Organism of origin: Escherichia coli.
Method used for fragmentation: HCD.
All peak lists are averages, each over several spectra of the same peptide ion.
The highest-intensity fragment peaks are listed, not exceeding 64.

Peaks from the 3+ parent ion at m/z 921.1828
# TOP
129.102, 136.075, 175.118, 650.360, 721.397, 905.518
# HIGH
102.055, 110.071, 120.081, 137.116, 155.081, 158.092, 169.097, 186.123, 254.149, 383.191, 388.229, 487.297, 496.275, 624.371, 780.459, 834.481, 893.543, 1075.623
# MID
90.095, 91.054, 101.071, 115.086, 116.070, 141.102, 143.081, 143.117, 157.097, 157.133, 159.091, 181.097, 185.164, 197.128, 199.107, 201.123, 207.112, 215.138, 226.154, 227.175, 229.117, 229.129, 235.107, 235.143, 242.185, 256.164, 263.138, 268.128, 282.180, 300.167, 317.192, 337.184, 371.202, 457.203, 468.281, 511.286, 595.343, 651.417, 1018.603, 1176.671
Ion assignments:
  175.118 y1+ +R
  317.192 y3+ +AA
  388.229 y4+ +A
  487.297 y5+ +V
  650.360 y6+ +Y
  721.397 y7+ +A
  834.481 y8+ +L
  905.518 y9+ +A
  1018.603 y10+ +I
  1075.623 y11+ +G
  1176.671 y12+ +T
  157.097 b2+ +GV
  158.092 y1-NH3+
  229.129 y2-NH3+
  300.167 y3-NH3+
  371.202 y4-NH3+
  129.102 a2+
  242.185 a3+
  115.086 int(AA-CO)
  143.081 int(AA)
  155.081 int(PG)
  181.097 int(PT-H2O)
  199.107 int(PT)
  201.123 int(VE-CO)
  207.112 int(AY-CO)
  229.117 int(VE)
  235.107 int(AY)
  235.143 int(YV-CO)
  254.149 int(PGV)
  256.164 int(ALA)
  263.138 int(YV)
  383.191 int(PGVE)
  457.203 int(PTSGN)
  496.275 int(PGVEL)
  595.343 int(PGVELV)
  102.055 imm E
  136.075 imm Y
Peptide matches:
  GVLK[Label:13C(6)15N(2)]PGVELVEPTSGNTGIALAYVAAAR (prob. 0.90)
Mods: a heavy SILAC label on K4
Monoisotopic mass: 2760.5265 Da
Matched intensity: 69%
From protein: Cysteine synthase A (cysK, P0ABK5)
Location: 57-84
Protein's organism: Escherichia coli